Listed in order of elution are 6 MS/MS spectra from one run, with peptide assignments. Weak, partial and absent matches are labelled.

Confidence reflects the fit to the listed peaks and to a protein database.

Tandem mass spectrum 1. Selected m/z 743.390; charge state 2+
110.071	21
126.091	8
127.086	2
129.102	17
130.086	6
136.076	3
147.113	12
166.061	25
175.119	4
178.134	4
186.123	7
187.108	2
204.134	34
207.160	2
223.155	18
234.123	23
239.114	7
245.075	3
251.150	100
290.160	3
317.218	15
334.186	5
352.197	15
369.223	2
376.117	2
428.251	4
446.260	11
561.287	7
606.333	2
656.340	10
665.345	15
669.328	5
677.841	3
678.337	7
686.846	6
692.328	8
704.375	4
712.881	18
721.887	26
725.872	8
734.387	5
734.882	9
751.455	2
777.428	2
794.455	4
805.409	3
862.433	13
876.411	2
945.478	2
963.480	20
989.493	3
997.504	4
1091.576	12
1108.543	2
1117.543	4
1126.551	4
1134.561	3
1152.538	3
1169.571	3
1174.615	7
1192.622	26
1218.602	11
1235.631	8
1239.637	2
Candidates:
  LHTK[Carbamyl]TGLMDELGK [90%]
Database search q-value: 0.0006
Organism: Streptomyces coelicolor
Neutral mass: 1484.765 Da
Residues the ladder does not order: none
Interpreted peaks: 147.11 (y1+), 204.13 (y2+), 317.22 (y3+), 446.26 (y4+), 561.29 (y5+), 692.33 (y6+), 805.41 (y7+), 862.43 (y8+), 963.48 (y9+), 1235.63 (y11+), 686.85 (y12++), 251.15 (b2+), 352.20 (b3+), 794.46 (b7+), 1169.57 (b10+), 129.10 (y1-H2O+), 130.09 (y1-NH3+), 186.12 (y2-H2O+), 187.11 (y2-NH3+), 428.25 (y4-H2O+), 945.48 (y9-H2O+), 1218.60 (y11-NH3+), 677.84 (y12-H2O++), 678.34 (y12-NH3++), 334.19 (b3-H2O+), 606.33 (b5-H2O+), 777.43 (b7-NH3+), 1152.54 (b10-NH3+), 223.16 (a2+), 734.39 (precursor-H2O++), 734.88 (precursor-NH3++), 239.11 (int. HT), 245.08 (int. DE), 376.12 (int. MDE), 110.07 (imm H)

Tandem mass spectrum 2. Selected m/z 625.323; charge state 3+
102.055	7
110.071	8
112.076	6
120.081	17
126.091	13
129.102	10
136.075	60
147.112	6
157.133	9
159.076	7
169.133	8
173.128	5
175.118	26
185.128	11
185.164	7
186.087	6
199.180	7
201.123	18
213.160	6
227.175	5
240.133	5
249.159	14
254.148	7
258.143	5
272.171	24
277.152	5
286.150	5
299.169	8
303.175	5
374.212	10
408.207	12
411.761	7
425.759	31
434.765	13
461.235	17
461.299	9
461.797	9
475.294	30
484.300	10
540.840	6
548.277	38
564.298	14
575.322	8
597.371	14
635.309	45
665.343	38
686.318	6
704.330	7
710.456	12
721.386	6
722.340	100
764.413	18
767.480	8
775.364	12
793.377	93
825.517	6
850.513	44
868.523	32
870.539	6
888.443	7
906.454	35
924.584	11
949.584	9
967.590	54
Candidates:
  YIANLVESGYVTK[Formyl]SSSK [40%]
Neutral mass: 1872.947 Da
Interpreted peaks: 147.11 (y1+), 408.21 (y4+), 564.30 (y5+), 665.34 (y6+), 764.41 (y7+), 277.15 (b2+), 575.32 (b5+), 129.10 (y1-H2O+), 249.16 (a2+), 102.06 (imm E), 136.08 (imm Y)

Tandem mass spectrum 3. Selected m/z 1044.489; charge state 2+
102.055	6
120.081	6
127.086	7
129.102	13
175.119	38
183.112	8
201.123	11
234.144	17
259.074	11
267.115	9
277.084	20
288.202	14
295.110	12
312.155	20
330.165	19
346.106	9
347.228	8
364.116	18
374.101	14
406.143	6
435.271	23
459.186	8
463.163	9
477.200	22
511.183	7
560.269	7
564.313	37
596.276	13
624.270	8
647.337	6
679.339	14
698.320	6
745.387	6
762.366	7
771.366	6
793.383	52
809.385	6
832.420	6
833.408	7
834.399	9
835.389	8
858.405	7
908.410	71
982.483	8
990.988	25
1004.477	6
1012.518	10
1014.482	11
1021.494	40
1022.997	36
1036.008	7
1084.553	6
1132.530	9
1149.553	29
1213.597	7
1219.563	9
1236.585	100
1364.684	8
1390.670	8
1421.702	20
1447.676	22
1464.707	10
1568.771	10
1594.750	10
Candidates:
  LSEM[Oxidation]FGK[Carbamyl]SQIDNDEFLR [90%]
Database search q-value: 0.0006
Organism: Streptomyces coelicolor
Neutral mass: 2086.963 Da
Residues the ladder does not order: L1-S2, G6-K7
Interpreted peaks: 175.12 (y1+), 288.20 (y2+), 435.27 (y3+), 564.31 (y4+), 679.34 (y5+), 793.38 (y6+), 908.41 (y7+), 1021.49 (y8+), 1149.55 (y9+), 1236.59 (y10+), 1464.71 (y12+), 201.12 (b2+), 330.17 (b3+), 477.20 (b4+), 624.27 (b5+), 1132.53 (y9-NH3+), 1219.56 (y10-NH3+), 1390.67 (y11-NH3+), 1447.68 (y12-NH3+), 1594.75 (y13-NH3+), 183.11 (b2-H2O+), 312.16 (b3-H2O+), 459.19 (b4-H2O+), 560.27 (b5-CH4SO+), 596.28 (a5+), 259.07 (int. EM[Oxidation]-H2O), 267.12 (int. M[Oxidation]F-CO), 277.08 (int. EM[Oxidation]), 295.11 (int. M[Oxidation]F), 346.11 (int. SEM[Oxidation]-H2O), 364.12 (int. SEM[Oxidation]), 511.18 (int. SEM[Oxidation]F), 102.06 (imm E), 120.08 (imm F)

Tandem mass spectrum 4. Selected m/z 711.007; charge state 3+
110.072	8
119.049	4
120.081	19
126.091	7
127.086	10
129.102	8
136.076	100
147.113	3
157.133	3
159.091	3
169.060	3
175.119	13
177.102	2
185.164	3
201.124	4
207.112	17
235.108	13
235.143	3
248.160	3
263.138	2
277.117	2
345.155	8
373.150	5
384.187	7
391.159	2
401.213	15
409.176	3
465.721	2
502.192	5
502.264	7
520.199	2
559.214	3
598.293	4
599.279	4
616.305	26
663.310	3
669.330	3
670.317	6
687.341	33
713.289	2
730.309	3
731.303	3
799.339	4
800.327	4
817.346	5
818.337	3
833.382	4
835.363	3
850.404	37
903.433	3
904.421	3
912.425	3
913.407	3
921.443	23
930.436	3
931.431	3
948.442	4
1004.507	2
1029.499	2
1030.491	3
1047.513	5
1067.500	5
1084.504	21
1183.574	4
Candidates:
  EGGFEGK[Carbamyl]SLVYAYANTPER [90%]
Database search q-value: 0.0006
Organism: Streptomyces coelicolor
Neutral mass: 2129.999 Da
Residues the ladder does not order: E1-F4, G6-S8, P17-E18
Interpreted peaks: 175.12 (y1+), 401.21 (y3+), 502.26 (y4+), 616.31 (y5+), 687.34 (y6+), 850.40 (y7+), 921.44 (y8+), 1084.50 (y9+), 1183.57 (y10+), 391.16 (b4+), 520.20 (b5+), 835.36 (b8+), 948.44 (b9+), 1047.51 (b10+), 384.19 (y3-NH3+), 598.29 (y5-H2O+), 599.28 (y5-NH3+), 669.33 (y6-H2O+), 670.32 (y6-NH3+), 833.38 (y7-NH3+), 903.43 (y8-H2O+), 904.42 (y8-NH3+), 169.06 (b2-H2O+), 373.15 (b4-H2O+), 502.19 (b5-H2O+), 559.21 (b6-H2O+), 730.31 (b7-H2O+), 731.30 (b7-NH3+), 817.35 (b8-H2O+), 818.34 (b8-NH3+), 409.18 (b8-H2O++), 930.44 (b9-H2O+), 465.72 (b9-H2O++), 1029.50 (b10-H2O+), 1030.49 (b10-NH3+), 201.12 (int. SL), 207.11 (int. YA-CO), 235.11 (int. YA), 235.14 (int. VY-CO), 263.14 (int. VY), 277.12 (int. FE), 120.08 (imm F), 136.08 (imm Y), 931.43 (b9-H2O+ 13C)

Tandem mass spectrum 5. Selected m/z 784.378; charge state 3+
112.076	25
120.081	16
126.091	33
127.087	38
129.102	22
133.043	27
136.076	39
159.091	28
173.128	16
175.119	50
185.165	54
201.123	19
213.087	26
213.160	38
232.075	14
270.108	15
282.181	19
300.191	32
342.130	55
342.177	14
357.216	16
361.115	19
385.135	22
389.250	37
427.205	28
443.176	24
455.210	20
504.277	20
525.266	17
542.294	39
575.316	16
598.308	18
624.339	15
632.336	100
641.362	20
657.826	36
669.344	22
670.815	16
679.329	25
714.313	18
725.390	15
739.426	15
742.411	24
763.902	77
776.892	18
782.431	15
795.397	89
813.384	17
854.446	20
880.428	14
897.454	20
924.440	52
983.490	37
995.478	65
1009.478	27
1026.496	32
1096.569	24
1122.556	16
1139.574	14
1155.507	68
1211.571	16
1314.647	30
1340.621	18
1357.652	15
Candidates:
  SLK[Formyl]NAVTPDEIC[Carbamidomethyl]AEYGADTLR [90%]
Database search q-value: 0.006
Organism: Streptomyces coelicolor
Neutral mass: 2350.112 Da
Residues the ladder does not order: S1-L2, N4-A5, P8-I11, T19-L20
Interpreted peaks: 175.12 (y1+), 389.25 (y3+), 504.28 (y4+), 575.32 (y5+), 632.34 (y6+), 795.40 (y7+), 924.44 (y8+), 995.48 (y9+), 1155.51 (y10+), 201.12 (b2+), 357.22 (b3+), 542.29 (b5+), 641.36 (b6+), 742.41 (b7+), 525.27 (b5-NH3+), 624.34 (b6-NH3+), 173.13 (a2+), 342.13 (int. PDE), 342.18 (int. K[Formyl]NA), 361.12 (int. C[Carbamidomethyl]AE), 443.18 (int. TPDE), 455.21 (int. PDEI), 133.04 (imm C(cam)), 136.08 (imm Y)

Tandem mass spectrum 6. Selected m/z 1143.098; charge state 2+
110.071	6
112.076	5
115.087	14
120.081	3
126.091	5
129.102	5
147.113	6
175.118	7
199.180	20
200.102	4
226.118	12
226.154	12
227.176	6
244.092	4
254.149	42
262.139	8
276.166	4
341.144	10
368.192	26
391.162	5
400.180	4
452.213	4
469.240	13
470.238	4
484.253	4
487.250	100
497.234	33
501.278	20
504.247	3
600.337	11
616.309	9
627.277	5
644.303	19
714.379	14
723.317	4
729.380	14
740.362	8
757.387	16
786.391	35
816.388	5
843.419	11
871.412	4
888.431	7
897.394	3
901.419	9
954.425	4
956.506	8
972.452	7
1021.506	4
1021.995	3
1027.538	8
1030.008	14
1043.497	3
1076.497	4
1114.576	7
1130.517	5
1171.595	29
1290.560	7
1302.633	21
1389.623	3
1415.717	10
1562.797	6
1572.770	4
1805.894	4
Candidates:
  LIPK[Formyl]NEFLMGSALENLPQDK [90%]
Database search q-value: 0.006
Organism: Streptomyces coelicolor
Neutral mass: 2284.181 Da
Residues the ladder does not order: P3-K4, N5-E6, G10-S11, P17-Q18
Interpreted peaks: 147.11 (y1+), 262.14 (y2+), 487.25 (y4+), 600.34 (y5+), 714.38 (y6+), 843.42 (y7+), 956.51 (y8+), 1027.54 (y9+), 1302.63 (y12+), 1415.72 (y13+), 1562.80 (y14+), 1805.89 (y16+), 1030.01 (y18++), 227.18 (b2+), 1114.58 (b9+), 129.10 (y1-H2O+), 469.24 (y4-H2O+), 1021.51 (y18-NH3++), 199.18 (a2+), 226.12 (int. PQ), 226.15 (int. PK[Formyl]-CO), 244.09 (int. NE), 254.15 (int. PK[Formyl]), 341.14 (int. PQD), 368.19 (int. PK[Formyl]N), 391.16 (int. NEF), 400.18 (int. K[Formyl]NE), 497.23 (int. PK[Formyl]NE), 504.25 (int. NEFL), 644.30 (int. PK[Formyl]NEF), 757.39 (int. PK[Formyl]NEFL), 120.08 (imm F)

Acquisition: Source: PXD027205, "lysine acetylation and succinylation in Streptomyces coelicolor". The sample under study is from Streptomyces coelicolor. The sample: strain: M145; material: mycelium cells; medium: TSB with 50 mM glucose; time: log phase, 2 days. enzyme=trypsin. Instrument: Q Exactive HF-X (fragmentation by HCD).